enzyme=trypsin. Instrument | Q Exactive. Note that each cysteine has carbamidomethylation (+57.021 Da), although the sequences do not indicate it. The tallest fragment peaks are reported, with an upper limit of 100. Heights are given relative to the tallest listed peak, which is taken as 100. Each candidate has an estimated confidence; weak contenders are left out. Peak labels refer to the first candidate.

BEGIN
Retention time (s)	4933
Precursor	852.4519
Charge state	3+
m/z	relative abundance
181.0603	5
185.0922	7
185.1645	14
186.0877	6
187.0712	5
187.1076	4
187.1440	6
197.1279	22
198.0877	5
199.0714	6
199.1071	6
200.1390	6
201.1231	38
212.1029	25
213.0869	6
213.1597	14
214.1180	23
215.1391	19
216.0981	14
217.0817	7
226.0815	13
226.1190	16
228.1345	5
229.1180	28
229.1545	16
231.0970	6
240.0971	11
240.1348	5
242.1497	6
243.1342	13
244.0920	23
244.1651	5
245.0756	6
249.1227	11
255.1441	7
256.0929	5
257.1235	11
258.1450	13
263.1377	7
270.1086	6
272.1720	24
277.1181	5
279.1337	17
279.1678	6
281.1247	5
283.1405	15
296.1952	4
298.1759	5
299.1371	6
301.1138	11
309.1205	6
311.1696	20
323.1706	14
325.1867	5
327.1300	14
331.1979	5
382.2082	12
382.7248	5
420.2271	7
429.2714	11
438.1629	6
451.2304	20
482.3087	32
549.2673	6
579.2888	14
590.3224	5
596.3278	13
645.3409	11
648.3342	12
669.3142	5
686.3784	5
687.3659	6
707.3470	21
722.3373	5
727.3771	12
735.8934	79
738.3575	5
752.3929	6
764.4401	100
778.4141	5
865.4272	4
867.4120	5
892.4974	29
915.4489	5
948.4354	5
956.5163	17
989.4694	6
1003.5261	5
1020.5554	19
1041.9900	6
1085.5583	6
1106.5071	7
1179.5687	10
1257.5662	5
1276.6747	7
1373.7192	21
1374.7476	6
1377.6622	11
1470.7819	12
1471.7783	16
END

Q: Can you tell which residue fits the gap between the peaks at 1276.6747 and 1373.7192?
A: Taking the difference yields 97.0445, in agreement with proline (P), residue mass 97.0528.

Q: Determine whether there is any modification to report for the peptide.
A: No modifications to list.

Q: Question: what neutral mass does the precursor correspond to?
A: 2554.334 Da, i.e. (m/z − 1.00728) × 3.

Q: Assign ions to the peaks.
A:
a(2): 185.1645
b(2): 213.1597
y(2)-17: 255.1441
y(2): 272.1720
internal PAN: 283.1405
b(3)-18: 296.1952
internal PNV: 311.1696
internal PPQ: 323.1706
internal NPL: 325.1867
internal PNVA: 382.2082
y(7)^2: 382.7248
internal PPQQ: 451.2304
y(4): 482.3087
internal PPQQQ: 579.2888
b(5): 590.3224
y(12)^2: 687.3659
internal PPQQQQ: 707.3470
y(13)-17^2: 727.3771
y(13)^2: 735.8934
y(7): 764.4401
y(8): 892.4974
b(8): 915.4489
y(9)-17: 1003.5261
y(9): 1020.5554
b(10): 1085.5583
y(11): 1276.6747
y(12): 1373.7192
y(13): 1470.7819
y(13) iso1: 1471.7783

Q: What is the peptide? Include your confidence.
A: {"LVTFENPNVAPPQQQQPANPLPR": "very strong"}

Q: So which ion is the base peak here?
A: The peak at m/z 764.4401 belongs to y(7), i.e. the last 7 residues (PANPLPR), charge 1+.

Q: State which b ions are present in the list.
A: b2, b5, b8 and b10.